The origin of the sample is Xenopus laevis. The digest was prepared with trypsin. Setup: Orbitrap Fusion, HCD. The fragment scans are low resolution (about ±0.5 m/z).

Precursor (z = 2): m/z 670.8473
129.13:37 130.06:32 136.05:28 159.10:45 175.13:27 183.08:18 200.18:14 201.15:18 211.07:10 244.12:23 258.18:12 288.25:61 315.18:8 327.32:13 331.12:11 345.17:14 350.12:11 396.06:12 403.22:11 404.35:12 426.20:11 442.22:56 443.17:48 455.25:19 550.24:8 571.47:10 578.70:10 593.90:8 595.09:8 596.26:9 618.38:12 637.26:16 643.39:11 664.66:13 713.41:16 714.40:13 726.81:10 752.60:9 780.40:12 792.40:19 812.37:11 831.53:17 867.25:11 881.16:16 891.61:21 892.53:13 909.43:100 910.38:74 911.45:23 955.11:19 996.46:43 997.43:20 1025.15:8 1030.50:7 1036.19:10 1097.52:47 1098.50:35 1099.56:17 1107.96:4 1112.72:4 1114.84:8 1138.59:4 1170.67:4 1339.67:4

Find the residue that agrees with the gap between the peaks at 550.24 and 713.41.
Difference 163.17, in line with tyrosine (Y) (residue mass 163.06).

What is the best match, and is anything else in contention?
SGVTSPVYFDLR (99%)

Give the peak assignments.
136.05,immonium Y
175.13,y1
244.12,b3
288.25,y2
345.17,b4
403.22,y3
455.25,y7^2+
550.24,y4
713.41,y5
812.37,y6
909.43,y7
910.38,y7 iso1
996.46,y8
997.43,y8 iso1
1097.52,y9
1098.50,y9 iso1
1138.59,a11

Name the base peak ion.
That's y7 at m/z 909.43, in other words the last 7 residues (PVYFDLR), charge 1+.

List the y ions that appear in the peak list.
y1, y2, y3, y4, y5, y6, y7, y8 and y9.